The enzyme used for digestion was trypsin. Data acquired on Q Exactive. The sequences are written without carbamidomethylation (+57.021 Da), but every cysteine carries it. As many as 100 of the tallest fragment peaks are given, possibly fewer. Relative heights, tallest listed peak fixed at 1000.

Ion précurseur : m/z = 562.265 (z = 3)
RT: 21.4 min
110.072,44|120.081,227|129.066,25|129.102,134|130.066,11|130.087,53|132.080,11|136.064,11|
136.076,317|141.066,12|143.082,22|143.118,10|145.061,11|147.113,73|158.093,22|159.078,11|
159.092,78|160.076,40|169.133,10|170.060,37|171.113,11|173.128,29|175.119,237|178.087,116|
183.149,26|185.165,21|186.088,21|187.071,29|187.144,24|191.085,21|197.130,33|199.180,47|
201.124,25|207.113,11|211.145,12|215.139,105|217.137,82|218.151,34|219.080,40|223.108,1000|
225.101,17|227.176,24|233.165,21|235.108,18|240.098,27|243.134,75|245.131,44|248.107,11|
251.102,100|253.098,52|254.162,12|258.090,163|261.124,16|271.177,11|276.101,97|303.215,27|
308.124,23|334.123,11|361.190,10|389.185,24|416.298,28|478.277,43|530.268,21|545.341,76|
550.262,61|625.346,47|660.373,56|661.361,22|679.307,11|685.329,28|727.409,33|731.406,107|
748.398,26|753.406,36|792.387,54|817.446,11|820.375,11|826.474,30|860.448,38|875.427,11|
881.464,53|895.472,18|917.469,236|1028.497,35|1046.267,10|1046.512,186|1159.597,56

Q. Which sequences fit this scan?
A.
- SYGSMLEGEADELKR, very strong

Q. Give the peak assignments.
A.
m/z 175.119: y(1)
m/z 303.215: y(2)
m/z 416.298: y(3)
m/z 545.341: y(4)
m/z 660.373: y(5)
m/z 731.406: y(6)
m/z 860.448: y(7)
m/z 917.469: y(8)
m/z 1046.512: y(9)
m/z 1159.597: y(10)
m/z 251.102: b(2)
m/z 308.124: b(3)
m/z 158.093: y(1)-17
m/z 1028.497: y(9)-18
m/z 223.108: a(2)
m/z 145.061: internal-GS
m/z 159.078: internal-EG-28
m/z 187.071: internal-EG
m/z 191.085: internal-SM-28
m/z 215.139: internal-LE-28
m/z 217.137: internal-ML-28
m/z 219.080: internal-SM
m/z 243.134: internal-LE
m/z 245.131: internal-ML
m/z 258.090: internal-GSM-18
m/z 276.101: internal-GSM
m/z 389.185: internal-GSML
m/z 136.076: imm(Y)

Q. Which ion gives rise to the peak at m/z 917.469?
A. Ion y(8) is the peak at m/z 917.469: the last 8 residues (GEADELKR), charge 1+.